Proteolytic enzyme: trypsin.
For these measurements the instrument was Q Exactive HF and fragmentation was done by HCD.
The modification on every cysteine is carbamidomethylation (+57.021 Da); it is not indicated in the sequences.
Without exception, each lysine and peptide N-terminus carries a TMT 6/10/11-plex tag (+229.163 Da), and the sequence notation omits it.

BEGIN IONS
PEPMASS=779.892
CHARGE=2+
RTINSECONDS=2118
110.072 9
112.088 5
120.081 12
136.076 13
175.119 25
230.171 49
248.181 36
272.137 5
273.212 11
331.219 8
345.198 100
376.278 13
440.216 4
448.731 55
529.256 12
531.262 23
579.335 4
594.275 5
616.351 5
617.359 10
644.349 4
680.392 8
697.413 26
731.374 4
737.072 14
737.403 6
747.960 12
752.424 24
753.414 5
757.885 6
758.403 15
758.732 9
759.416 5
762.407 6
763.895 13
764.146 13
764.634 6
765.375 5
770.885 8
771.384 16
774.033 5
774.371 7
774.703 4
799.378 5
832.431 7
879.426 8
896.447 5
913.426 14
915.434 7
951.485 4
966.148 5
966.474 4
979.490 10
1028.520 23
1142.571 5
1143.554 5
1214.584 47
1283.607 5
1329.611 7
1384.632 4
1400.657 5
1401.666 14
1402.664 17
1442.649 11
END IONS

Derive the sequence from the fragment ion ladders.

The neutral mass of the precursor (m/z 779.892, 2+) is 1557.769 Da.

Beginning at water plus a proton (19.018), read the y ions from the C-terminus:
y1 175.119: +156.101 = R
y 915.434: +740.315 = residues not identified by this step
y 1028.520: +113.086 = L/I
y 1143.554: +115.034 = D
y 1214.584: +71.030 = A
Intact peptide (MH+) less the final y ion: 344.19 = tentatively D, after taking off the terminal +229.16

Here is the b series, read from the N-terminus and starting from a proton (1.007):
b1 345.198: +344.191 = tentatively D, after taking off the terminal +229.16
b 531.262: +186.064 = a gap that could be W, or A + D, or E + G
b 644.349: +113.087 = L/I
b 731.374: +87.025 = S
b 832.431: +101.057 = T
b 979.490: +147.059 = F
b 1142.571: +163.081 = Y
From the last b ion up to MH+ less water: 398.20 = residues not identified by this step

b 1142.571 plus y 175.119 differs from the neutral mass plus two protons by 242.09 = a gap that could be N + Q

Sequence with mass gaps: (344.191 Da)ADLSTFY(242.09 Da)R. L stands for leucine or isoleucine, which have the same mass.

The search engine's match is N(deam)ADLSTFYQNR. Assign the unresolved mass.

344.191 = (tmt)-N(deam) (calculated 344.190)
242.09 = QN (calculated 242.102)
Peptide mass: 1557.763 Da (calculated).

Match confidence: almost certain
Explained peaks:
175.119	y1
915.434	y7
1028.520	y8
1143.554	y9
1214.584	y10
345.198	b1
531.262	b3
644.349	b4
731.374	b5
832.431	b6
979.490	b7
1142.571	b8
1384.632	b10
272.137	y2-NH3
616.351	a4
770.885	prec-H2O^2
771.384	prec-NH3^2
112.088	imm. R-NH3
120.081	imm. F
136.076	imm. Y
230.171	tag ion